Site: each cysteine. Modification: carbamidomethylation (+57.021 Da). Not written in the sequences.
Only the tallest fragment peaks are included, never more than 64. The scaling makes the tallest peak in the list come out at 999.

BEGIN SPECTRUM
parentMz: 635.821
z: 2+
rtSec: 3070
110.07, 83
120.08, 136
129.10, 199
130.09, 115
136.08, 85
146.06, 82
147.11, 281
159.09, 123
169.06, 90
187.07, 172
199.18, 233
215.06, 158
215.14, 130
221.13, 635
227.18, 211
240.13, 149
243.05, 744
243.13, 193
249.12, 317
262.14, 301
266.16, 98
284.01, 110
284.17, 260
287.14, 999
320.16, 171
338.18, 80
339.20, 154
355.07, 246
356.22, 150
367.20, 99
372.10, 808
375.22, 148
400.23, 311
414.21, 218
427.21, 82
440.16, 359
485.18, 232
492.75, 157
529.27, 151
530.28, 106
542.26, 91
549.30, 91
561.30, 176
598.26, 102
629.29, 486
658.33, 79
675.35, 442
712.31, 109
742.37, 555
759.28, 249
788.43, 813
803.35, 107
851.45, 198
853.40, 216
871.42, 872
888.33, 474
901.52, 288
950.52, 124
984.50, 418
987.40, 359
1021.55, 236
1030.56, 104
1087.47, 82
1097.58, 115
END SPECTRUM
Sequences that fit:
1. [Acetyl]-MLLELSEEHK 0.99
Molecular formula: C55H91N13O19S
Calculated mass: 1269.6275 Da
Matched intensity: 36%
Protein: COMM domain-containing protein 2 (COMMD2, Q86X83)
Species: Homo sapiens
Residues the ladder does not order: none
Peak identities: 287.14 (b2); 871.42 (y7); 742.37 (y6); 629.29 (y5); 984.50 (y8); 400.23 (b3); 147.11 (y1); 284.17 (y2); 853.40 (y7-H2O); 129.10 (y1-H2O); 492.75 (y8 2+); 529.27 (b4); 356.22 (int. LLE); 130.09 (y1-NH3); 1097.58 (y9); 266.16 (y2-H2O); 542.26 (y4); 549.30 (y9 2+); 110.07 (H immonium); 427.21 (y7-H2O 2+); 146.06 (a1)

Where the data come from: This one is from Homo sapiens. Protein digestion was performed with trypsin. Fragmentation was carried out by HCD.